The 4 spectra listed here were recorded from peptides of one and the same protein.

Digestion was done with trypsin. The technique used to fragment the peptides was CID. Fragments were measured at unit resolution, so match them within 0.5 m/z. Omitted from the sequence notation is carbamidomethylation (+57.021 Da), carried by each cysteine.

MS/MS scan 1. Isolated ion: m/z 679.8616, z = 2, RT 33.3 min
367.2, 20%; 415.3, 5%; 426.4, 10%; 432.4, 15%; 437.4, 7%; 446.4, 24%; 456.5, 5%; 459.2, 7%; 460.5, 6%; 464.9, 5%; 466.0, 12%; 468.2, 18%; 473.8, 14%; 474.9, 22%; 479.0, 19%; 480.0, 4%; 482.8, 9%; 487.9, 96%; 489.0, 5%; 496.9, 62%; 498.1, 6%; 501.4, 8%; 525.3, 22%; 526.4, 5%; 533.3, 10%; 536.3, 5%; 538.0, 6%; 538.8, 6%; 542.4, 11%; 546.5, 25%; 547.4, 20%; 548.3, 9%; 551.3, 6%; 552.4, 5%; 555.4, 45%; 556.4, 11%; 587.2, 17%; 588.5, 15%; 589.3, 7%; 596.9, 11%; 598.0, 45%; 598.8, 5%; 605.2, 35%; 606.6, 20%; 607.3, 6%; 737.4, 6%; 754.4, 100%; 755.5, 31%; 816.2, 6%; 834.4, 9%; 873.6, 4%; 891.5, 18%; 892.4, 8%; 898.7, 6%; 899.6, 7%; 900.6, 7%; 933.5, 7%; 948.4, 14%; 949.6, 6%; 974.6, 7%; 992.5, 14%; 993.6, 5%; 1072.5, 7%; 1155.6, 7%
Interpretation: RAVVVGGDHTYGK
Confidence: 0.99
What each peak is: 367.2: y(3) | 426.4: b(4) | 446.4: b(9)^2+ | 468.2: y(4) | 496.9: b(10)^2+ | 525.3: b(5) | 526.4: b(5) isotope | 587.2: y(5)-18 | 605.2: y(5) | 737.4: b(8)-17 | 754.4: b(8) | 755.5: b(8) isotope | 834.4: y(8) | 873.6: b(9)-18 | 891.5: b(9) | 892.4: b(9) isotope | 933.5: y(9) | 974.6: b(10)-18 | 992.5: b(10) | 993.6: b(10) isotope | 1155.6: b(11)

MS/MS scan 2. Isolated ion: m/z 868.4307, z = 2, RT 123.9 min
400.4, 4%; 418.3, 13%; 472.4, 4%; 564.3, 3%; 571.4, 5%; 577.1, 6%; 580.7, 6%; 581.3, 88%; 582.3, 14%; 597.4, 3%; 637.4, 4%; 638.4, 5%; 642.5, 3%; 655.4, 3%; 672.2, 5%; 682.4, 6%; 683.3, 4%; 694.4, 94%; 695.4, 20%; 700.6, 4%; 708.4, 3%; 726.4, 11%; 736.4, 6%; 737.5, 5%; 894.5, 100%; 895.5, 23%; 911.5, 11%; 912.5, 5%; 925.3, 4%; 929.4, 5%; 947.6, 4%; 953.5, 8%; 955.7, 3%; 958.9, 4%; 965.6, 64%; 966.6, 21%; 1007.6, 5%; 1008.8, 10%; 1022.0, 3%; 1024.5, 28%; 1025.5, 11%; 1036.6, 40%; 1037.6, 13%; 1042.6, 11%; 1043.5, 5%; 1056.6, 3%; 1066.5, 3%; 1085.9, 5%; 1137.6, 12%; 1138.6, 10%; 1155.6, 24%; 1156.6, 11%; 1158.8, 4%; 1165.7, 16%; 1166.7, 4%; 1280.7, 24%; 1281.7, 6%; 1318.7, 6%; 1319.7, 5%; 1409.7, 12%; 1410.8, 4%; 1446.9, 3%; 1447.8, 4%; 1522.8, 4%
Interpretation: VNLEDEAASIIYQDR
Confidence: 0.99
What each peak is: 418.3: y(3) | 564.3: y(4)-17 | 571.4: b(5) | 581.3: y(4) | 582.3: y(4) isotope | 682.4: b(6)-18 | 694.4: y(5) | 695.4: y(5) isotope | 894.5: y(7) | 895.5: y(7) isotope | 911.5: b(9)-18 | 929.4: b(9) | 947.6: y(8)-18 | 965.6: y(8) | 966.6: y(8) isotope | 1024.5: b(10)-18 | 1036.6: y(9) | 1037.6: y(9) isotope | 1042.6: b(10) | 1043.5: b(10) isotope | 1137.6: b(11)-18 | 1155.6: b(11) | 1156.6: b(11) isotope | 1165.7: y(10) | 1166.7: y(10) isotope | 1280.7: y(11) | 1281.7: y(11) isotope | 1318.7: b(12) | 1319.7: b(12) isotope | 1409.7: y(12) | 1410.8: y(12) isotope | 1446.9: b(13) | 1522.8: y(13)

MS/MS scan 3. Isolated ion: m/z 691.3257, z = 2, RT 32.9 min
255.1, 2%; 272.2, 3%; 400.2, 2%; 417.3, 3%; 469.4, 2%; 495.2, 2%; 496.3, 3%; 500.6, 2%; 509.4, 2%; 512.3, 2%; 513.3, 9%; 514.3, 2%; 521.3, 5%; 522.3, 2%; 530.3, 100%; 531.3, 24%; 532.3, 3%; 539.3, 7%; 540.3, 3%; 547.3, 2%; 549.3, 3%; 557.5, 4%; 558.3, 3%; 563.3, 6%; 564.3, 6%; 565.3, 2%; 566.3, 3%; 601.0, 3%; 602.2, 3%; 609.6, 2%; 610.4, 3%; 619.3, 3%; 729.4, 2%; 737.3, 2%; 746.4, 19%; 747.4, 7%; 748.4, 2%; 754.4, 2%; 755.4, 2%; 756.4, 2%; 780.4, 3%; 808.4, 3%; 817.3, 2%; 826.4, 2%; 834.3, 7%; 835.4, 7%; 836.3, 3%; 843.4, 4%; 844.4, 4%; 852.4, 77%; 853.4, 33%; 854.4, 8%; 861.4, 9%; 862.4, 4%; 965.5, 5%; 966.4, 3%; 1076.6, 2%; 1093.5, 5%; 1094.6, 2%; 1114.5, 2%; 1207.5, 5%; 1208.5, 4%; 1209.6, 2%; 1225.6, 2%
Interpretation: YSNRDTDLQNR
Confidence: 0.99
What each peak is: 272.2: y(2)-17 | 417.3: y(3) | 509.4: y(8)^2+ | 513.3: y(4)-17 | 514.3: y(4)-17 isotope | 521.3: b(4) | 522.3: b(4) isotope | 530.3: y(4) | 531.3: y(4) isotope | 566.3: y(9)^2+ | 619.3: b(5)-17 | 737.3: b(6) | 746.4: y(6) | 747.4: y(6) isotope | 834.3: b(7)-18 | 835.4: b(7)-17 | 836.3: b(7)-17 isotope | 843.4: y(7)-18 | 852.4: b(7) | 853.4: b(7) isotope | 861.4: y(7) | 862.4: y(7) isotope | 965.5: b(8) | 966.4: b(8) isotope | 1093.5: b(9) | 1094.6: b(9) isotope | 1207.5: b(10) | 1208.5: b(10) isotope

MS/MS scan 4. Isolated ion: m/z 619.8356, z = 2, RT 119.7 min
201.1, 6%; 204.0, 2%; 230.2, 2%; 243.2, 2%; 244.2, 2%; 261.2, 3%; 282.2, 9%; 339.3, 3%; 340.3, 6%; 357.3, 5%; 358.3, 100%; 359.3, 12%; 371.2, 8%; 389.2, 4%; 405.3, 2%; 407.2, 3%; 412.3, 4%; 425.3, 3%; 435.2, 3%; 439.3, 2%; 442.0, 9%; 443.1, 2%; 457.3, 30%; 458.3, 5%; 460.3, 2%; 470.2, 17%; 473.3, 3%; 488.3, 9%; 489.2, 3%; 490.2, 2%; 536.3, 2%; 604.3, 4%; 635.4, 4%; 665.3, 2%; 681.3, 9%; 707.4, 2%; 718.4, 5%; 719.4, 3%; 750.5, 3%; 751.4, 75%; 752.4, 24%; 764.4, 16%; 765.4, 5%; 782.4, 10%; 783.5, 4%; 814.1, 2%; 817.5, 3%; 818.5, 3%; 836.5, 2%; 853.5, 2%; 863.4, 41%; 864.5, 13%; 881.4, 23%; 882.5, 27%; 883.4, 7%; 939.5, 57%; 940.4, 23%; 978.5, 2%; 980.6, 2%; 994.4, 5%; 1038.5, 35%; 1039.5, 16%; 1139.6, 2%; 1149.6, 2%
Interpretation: VTVGMFFVPGGK
Confidence: 0.99
What each peak is: 201.1: b(2) | 204.0: y(2) | 243.2: y(3)-18 | 261.2: y(3) | 282.2: b(3)-18 | 339.3: b(4)-18 | 357.3: b(4) | 358.3: y(4) | 359.3: y(4) isotope | 439.3: y(5)-18 | 442.0: y(8)^2+ | 457.3: y(5) | 458.3: y(5) isotope | 460.3: a(5) | 470.2: b(5)-18 or y(9)^2+ | 488.3: b(5) | 489.2: b(5) isotope | 604.3: y(6) | 635.4: b(6) | 751.4: y(7) | 752.4: y(7) isotope | 764.4: b(7)-18 | 765.4: b(7)-18 isotope | 782.4: b(7) | 783.5: b(7) isotope | 853.5: a(8) | 863.4: b(8)-18 | 864.5: b(8)-18 isotope | 881.4: b(8) | 882.5: y(8) | 883.4: y(8) isotope | 939.5: y(9) | 940.4: y(9) isotope | 978.5: b(9) | 1038.5: y(10) | 1039.5: y(10) isotope | 1139.6: y(11)

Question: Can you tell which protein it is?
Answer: Tail-specific protease (B9G79_13740, A0A1Z3NAS6, Bdellovibrio bacteriovorus).

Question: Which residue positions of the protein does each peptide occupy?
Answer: YSNRDTDLQNR (50-60), VNLEDEAASIIYQDR (330-344), RAVVVGGDHTYGK (471-483), VTVGMFFVPGGK (501-512).

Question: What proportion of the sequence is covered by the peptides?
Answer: Covered: 51 of 673 residues = 8%.